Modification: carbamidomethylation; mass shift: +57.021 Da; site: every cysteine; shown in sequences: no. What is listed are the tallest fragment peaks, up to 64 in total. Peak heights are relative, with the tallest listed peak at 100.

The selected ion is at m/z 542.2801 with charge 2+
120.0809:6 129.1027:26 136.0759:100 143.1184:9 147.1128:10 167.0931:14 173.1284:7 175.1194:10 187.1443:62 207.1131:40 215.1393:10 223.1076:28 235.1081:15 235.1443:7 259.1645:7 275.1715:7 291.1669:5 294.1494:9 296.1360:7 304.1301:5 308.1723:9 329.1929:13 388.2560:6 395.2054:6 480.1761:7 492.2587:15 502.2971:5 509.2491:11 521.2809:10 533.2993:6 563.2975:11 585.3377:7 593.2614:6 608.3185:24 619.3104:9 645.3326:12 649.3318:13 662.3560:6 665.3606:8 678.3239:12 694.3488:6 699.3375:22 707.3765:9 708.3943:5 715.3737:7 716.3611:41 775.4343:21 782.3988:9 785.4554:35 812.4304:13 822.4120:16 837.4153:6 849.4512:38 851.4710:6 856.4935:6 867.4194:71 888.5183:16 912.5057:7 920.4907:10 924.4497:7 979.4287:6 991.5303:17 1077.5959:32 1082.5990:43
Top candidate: YASLQNIM[Oxidation]K
Confidence: 99%
Also possible: -
Mass error: +2.4 ppm; Matched intensity: 32%; Cleavages seen: 6 of 8; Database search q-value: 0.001; Protein: Probable electron transfer flavoprotein subunit beta (CAALFM_CR09510CA, A0A1D8PTZ6); Precursor neutral mass: 1082.546 Da; Stretches of unproven order: S3-L4, N6-I7
Identified fragments: 136.0759 -> imm. Y | 207.1131 -> a2 | 849.4512 -> y7 | 785.4554 -> y7-CH4SO | 129.1027 -> y1-H2O | 235.1081 -> b2 | 649.3318 -> y5 | 521.2809 -> y4 | 920.4907 -> y8 | 147.1128 -> y1 | 294.1494 -> y2 | 585.3377 -> y5-CH4SO | 856.4935 -> y8-CH4SO | 304.1301 -> b3-H2O

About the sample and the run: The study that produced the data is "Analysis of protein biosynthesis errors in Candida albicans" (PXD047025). Source species: Candida albicans. Sample details: strain: T0; genotype: wild type; material: cells; medium: YPD; time: exponential phase (OD 1.0-1.5). The digesting enzyme was trypsin. Spectra were acquired on Q Exactive.